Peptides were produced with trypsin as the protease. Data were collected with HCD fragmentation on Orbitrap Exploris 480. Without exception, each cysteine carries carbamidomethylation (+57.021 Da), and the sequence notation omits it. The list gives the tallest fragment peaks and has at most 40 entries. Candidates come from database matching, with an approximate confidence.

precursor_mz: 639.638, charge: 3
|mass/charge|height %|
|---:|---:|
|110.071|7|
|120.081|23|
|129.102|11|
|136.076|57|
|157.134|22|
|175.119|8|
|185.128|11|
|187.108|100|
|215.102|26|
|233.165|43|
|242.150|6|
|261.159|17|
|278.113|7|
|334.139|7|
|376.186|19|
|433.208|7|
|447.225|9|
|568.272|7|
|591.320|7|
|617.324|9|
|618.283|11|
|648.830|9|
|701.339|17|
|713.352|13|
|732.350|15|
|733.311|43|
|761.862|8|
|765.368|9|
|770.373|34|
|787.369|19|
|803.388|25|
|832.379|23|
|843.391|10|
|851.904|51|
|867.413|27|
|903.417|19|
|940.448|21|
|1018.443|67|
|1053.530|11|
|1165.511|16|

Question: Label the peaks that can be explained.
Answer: 175.119 (y1); 617.324 (y5); 732.350 (y6); 803.388 (y7); 940.448 (y8); 1053.530 (y9); 591.320 (y10(2+)); 648.830 (y11(2+)); 713.352 (y12(2+)); 770.373 (y13(2+)); 851.904 (y14(2+)); 568.272 (y14(3+)); 215.102 (b2); 761.862 (y13-NH3(2+)); 843.391 (y14-NH3(2+)); 187.108 (a2); 157.134 (AL-CO internal); 185.128 (AL internal); 278.113 (YN internal); 110.071 (imm(H)); 136.076 (imm(Y))

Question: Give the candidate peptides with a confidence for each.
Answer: DVYNEDKLHADEEALR, probability 0.99
Apparently also in the isolation window: IFDAVDANNDGK/2 at m/z 639.80, with 261.159 (b2); 376.186 (b3); 447.225 (b4); 618.283 (y6); 733.311 (y7); 832.379 (y8); 903.417 (y9); 1018.443 (y10); 1165.511 (y11)